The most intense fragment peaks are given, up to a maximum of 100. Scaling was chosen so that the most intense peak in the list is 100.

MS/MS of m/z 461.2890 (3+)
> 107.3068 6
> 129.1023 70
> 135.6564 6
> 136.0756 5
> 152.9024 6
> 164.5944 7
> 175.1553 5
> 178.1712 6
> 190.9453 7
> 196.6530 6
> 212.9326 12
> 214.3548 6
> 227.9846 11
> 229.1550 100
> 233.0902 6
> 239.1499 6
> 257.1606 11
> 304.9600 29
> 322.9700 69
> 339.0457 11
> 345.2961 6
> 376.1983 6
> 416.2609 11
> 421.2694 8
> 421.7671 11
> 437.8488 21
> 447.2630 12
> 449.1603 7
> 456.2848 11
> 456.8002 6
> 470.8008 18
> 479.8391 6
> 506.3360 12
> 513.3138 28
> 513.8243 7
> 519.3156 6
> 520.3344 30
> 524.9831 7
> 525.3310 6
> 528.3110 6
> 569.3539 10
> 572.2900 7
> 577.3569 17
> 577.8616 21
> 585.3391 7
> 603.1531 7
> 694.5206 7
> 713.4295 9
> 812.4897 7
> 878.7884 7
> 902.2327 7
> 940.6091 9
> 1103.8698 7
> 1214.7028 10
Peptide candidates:
  KKQEAKKVVNPL 0.99
Modified residues: none; Theoretical neutral mass: 1380.8453 Da; Matched intensity: 38%; Bond coverage: 7 of 11; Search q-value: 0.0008; Source protein: Large ribosomal subunit protein eL8 (RPL7A, P62424); Location: 20-31; Stretches of unproven order: Q3-A5, P11-L12
Interpreted peaks: b2^2 = 129.1023 | y2 = 229.1550 | b7^2 = 421.2694 | b8^2 = 470.8008 | b9^2 = 520.3344 | b10^2 = 577.3569 | b10^2 M+1 = 577.8616 | b5 = 585.3391 | b6 = 713.4295

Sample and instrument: The sample was prepared from Homo sapiens. Recorded for this sample: material: peripheral blood mononuclear cells; clinical group: acute myeloid leukemia; extract: HLA-bound peptides (immunoprecipitation). Protease digestion: not performed. Tandem mass spectra were obtained by HCD.